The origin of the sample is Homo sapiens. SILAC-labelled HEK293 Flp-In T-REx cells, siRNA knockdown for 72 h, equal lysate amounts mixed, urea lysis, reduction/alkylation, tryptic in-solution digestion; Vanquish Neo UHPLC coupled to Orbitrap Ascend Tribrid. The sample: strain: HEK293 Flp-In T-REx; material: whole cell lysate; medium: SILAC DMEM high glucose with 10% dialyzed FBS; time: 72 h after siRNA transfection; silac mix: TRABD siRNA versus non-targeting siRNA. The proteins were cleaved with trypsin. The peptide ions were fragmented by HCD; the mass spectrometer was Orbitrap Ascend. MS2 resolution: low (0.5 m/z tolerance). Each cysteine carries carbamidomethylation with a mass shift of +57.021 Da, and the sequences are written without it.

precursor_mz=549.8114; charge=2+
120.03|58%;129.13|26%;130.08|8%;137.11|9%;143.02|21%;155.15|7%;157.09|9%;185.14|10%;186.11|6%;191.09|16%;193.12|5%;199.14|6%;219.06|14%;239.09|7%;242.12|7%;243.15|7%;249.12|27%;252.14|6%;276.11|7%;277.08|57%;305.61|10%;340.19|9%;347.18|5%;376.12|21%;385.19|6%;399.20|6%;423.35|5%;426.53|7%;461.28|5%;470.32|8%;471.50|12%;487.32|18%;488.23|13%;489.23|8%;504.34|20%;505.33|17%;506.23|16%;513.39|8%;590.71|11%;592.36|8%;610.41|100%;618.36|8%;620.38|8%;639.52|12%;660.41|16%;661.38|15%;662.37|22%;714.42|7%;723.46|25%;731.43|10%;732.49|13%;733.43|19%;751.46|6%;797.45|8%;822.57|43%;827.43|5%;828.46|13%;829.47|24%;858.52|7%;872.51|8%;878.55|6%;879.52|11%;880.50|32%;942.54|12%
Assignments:
y1	185.14
y3	385.19
y4	513.39
y5	610.41
y5^2	305.61
y6	723.46
y7	822.57
b2	277.08
b3	376.12
b6	714.42
y5-18	592.36
a2	249.12
a4	461.28
Match: FEVIPQSIR[Label:13C(6)15N(4)]
Estimated confidence: 0.99
Next best: none close
PTMs: a heavy SILAC label on R9; Chemical formula: C44[13C]6H81N9[15N]4O14; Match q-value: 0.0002; Source protein: Transmembrane 9 superfamily member 4 (TM9SF4, Q92544); Location: 207-215; Species: Homo sapiens; Measured neutral mass: 1097.608 Da; Residues whose order the peaks leave open: F1-E2, S7-I8